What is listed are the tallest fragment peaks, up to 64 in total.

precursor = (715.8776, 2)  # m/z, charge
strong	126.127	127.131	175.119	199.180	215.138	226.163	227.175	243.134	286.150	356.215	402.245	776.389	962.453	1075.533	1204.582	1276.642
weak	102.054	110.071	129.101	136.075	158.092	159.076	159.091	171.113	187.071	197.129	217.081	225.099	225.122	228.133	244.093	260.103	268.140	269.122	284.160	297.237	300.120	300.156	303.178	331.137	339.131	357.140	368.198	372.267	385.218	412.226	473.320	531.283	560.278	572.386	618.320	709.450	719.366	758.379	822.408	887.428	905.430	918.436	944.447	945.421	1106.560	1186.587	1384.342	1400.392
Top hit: ILEIGEGTSEVQR (almost certain)
Theoretical neutral mass: 1429.7413 Da
Mass error: -0.4 ppm
Explained intensity: 68%
Bond coverage: 11 of 12
Observed mass: 1429.741 Da
Order not shown by the fragments: none
Labelled peaks:
102.054  imm. E
158.092  y1-17
159.076  internal-GT
171.113  internal-IG
175.119  y1
187.071  internal-GE
199.180  a2
215.138  internal-LE-28
217.081  internal-SE
225.122  internal-LE-18
227.175  b2
228.133  internal-VQ
243.134  internal-LE
244.093  internal-GEG
286.150  y2-17
300.156  internal-EIG
303.178  y2
356.215  b3
385.218  y3-17
402.245  y3
531.283  y4
618.320  y5
719.366  y6
758.379  y7-18
776.389  y7
887.428  y8-18
905.430  y8
944.447  y9-18
945.421  y9-17
962.453  y9
1075.533  y10
1204.582  y11

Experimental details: The sample was sourced from Actinosynnema pretiosum. Enzyme used for proteolysis: trypsin. The instrument in this experiment was Orbitrap Fusion Lumos; ions were fragmented by HCD.